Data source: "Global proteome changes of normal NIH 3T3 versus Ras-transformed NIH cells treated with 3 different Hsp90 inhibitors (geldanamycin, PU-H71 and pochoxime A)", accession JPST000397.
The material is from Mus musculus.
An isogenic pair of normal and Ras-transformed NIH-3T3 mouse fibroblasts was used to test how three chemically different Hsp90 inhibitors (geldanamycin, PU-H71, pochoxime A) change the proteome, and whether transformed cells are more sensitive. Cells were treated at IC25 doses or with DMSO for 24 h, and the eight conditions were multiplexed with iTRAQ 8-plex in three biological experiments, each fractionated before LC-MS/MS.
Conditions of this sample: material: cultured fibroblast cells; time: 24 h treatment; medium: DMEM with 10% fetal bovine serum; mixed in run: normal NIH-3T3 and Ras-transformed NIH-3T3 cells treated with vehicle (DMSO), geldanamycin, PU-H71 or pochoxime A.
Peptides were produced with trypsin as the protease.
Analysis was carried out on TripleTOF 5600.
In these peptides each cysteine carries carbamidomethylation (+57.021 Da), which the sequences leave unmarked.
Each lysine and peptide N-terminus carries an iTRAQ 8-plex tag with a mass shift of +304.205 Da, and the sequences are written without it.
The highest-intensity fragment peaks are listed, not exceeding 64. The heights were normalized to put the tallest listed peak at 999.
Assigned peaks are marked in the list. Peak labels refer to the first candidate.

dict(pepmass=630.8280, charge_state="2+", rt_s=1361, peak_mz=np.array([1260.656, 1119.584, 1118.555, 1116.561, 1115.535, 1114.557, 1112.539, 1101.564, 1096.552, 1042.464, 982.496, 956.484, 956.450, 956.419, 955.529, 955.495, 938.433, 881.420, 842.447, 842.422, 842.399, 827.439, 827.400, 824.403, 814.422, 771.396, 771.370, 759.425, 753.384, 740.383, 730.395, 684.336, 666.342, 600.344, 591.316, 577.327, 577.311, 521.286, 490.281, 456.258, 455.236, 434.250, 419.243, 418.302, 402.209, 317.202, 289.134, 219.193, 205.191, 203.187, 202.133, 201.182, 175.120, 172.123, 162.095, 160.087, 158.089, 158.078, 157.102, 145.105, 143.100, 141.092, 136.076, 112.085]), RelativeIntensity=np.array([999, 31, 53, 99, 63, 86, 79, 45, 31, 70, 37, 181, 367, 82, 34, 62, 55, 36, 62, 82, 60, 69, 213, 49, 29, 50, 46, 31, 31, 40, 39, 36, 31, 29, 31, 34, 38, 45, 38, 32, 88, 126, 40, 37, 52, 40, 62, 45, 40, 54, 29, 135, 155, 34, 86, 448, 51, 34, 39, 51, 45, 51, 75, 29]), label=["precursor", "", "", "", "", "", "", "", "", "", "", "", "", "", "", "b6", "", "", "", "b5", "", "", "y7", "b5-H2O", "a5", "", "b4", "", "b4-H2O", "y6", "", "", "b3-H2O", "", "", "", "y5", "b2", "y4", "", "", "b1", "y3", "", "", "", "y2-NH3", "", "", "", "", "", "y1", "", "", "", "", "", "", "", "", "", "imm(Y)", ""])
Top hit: ESYSALMR (prob. 99%)
Mods: only the fixed ones | Formula: C47[13C]7H89N14[15N]O17S | Theoretical neutral mass: 1259.6487 Da | Error: -5.7 ppm | Bonds covered: 7 of 7 | Organism: Mus musculus | Order not shown by the fragments: none